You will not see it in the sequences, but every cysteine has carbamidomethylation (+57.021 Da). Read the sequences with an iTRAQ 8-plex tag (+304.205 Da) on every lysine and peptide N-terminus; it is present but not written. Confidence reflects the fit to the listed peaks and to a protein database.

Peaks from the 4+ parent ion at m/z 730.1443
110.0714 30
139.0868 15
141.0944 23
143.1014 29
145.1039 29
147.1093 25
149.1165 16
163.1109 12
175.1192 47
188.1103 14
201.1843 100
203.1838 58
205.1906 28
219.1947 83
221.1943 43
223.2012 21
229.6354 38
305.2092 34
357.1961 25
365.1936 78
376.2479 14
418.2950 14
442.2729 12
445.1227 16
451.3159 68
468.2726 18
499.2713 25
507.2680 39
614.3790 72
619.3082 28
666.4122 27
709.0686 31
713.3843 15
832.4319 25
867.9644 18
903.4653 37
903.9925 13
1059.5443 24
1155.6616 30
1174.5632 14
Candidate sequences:
#1 H(ox)VGDLGNVAAGKDGVANVSIEDR (confidence 25%)
#2 another sequence or form (confidence 75%)
Precursor neutral mass: 2916.548 Da
Peak identities:
- Imm-H, 110.0714
- y1, 175.1192
- b1^2, 229.6354
- cleaved tag, 305.2092
- b4^2, 365.1936
- b7^2, 507.2680
- b3, 614.3790
- y5, 619.3082
- y7, 832.4319
- y14^2, 867.9644
- y8, 903.4653
- y10, 1059.5443
- y11, 1174.5632

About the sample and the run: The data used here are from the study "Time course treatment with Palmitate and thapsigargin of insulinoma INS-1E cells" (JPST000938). Biological source: Rattus rattus. Digestion protease: trypsin. Recorded with HCD fragmentation (instrument: LTQ Orbitrap Velos).